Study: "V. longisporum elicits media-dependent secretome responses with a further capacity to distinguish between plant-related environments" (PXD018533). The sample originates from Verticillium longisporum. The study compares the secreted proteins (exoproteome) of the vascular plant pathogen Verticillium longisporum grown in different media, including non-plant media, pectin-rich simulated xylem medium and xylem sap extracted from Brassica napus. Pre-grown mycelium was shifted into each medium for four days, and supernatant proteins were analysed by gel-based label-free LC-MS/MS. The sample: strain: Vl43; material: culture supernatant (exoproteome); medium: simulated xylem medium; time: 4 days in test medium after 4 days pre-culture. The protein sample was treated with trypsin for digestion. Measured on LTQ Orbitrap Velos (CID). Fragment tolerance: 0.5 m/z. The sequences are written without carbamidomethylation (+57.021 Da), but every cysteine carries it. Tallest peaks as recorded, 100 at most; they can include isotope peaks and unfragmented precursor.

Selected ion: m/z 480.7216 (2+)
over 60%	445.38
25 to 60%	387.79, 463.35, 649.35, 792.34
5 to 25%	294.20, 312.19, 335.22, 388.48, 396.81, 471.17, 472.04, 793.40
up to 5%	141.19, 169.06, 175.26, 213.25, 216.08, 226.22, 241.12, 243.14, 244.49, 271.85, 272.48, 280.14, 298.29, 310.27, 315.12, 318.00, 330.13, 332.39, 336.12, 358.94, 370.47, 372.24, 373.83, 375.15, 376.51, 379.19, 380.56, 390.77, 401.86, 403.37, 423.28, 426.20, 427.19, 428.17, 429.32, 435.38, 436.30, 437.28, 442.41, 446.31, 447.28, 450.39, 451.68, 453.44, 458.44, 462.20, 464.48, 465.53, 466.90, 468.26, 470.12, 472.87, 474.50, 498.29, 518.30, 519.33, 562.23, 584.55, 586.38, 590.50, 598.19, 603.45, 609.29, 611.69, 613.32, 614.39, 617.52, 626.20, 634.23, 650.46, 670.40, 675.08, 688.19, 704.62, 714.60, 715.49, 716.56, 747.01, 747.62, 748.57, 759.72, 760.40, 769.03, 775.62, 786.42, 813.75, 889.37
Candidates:
1) APE[Methyl]WQCR - probable, 90%
Formula: C41H61N13O12S | Matched intensity: 71% | Cleavages seen: 5 of 6 | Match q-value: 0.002 | Precursor neutral mass: 959.429 Da | Order taken from the database: A1-P2
Marked peaks: 445.38: y6++ or y3-H2O, 649.35: y4, 792.34: y5, 387.79: y5-H2O++, 463.35: y3, 335.22: y2, 294.20: b3-H2O, 312.19: b3, 396.81: y5++, 793.40: y5 iso1, 498.29: b4, 175.26: y1, 650.46: y4 iso1, 626.20: b5, 169.06: b2, 464.48: y3 iso1, 609.29: b5-NH3